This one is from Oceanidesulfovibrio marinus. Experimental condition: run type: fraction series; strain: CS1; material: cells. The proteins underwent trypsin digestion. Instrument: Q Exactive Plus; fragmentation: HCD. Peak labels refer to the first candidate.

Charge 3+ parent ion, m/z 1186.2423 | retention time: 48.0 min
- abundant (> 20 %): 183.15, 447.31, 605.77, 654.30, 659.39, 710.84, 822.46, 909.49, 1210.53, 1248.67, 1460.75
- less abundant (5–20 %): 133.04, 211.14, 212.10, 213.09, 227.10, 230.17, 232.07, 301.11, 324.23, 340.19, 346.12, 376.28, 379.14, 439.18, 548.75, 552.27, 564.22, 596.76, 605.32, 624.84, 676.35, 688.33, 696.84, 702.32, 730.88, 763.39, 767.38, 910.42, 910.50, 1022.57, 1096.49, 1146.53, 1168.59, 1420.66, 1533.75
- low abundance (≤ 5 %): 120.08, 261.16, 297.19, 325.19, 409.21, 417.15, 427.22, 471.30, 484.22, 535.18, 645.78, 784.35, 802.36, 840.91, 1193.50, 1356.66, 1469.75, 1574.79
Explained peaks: 376.28 is y1+ +K[TMT6plex], 447.31 is y2+ +A, 659.39 is y4+ +PD, 822.46 is y5+ +Y, 909.49 is y6+ +S, 1022.57 is y7+ +I, 1248.67 is y9+ +PE, 624.84 is y9++, 1460.75 is y11+ +PD, 730.88 is y11++, 1574.79 is y12+ +N, 605.32 is b3+ +[TMT6plex]-EM[Oxidation]V, 676.35 is b4+ +A, 763.39 is b5+ +S, 910.42 is b6+ +M[Oxidation], 1096.49 is b8+ +GE, 1210.53 is b9+ +N, 1420.66 is b11+ +PI, 1533.75 is b12+ +I, 1146.53 is b9-CH4SO+, 1193.50 is b9-NH3+, 1356.66 is b11-CH4SO+, 1469.75 is b12-CH4SO+, 183.15 is int(PI-CO), 211.14 is int(PI), 212.10 is int(NP), 213.09 is int(PD), 227.10 is int(PE), 232.07 is int(AC[Carbamidomethyl]), 261.16 is int(IF), 301.11 is int(GEN), 324.23 is int(PII), 325.19 is int(NPI), 340.19 is int(PEI), 346.12 is int(C[Carbamidomethyl]AN), 379.14 is int(FAC[Carbamidomethyl]), 417.15 is int(AC[Carbamidomethyl]AN), 427.22 is int(PEIS), 439.18 is int(PDPE), 471.30 is int(PIIF), 552.27 is int(PDPEI), 120.08 is Imm-F, 133.04 is Imm-C(cam), 230.17 is cleaved tag
Ranking: {"[TMT6plex]-EM[Oxidation]VASM[Oxidation]GENPIIFAC[Carbamidomethyl]ANPDPEISYPDAK[TMT6plex]": "99%"}
Elemental formula: C149[13C]8H244N34[15N]2O51S3 | Calculated monoisotopic mass: 3555.6977 Da | Matched intensity: 77% | Cleavages seen: 17 of 27 | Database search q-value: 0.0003 | Measured neutral mass: 3555.705 Da | Residues whose order the peaks leave open: E1-V3, G7-E8, P10-I11, F13-A16, P18-D19, P20-E21, P25-D26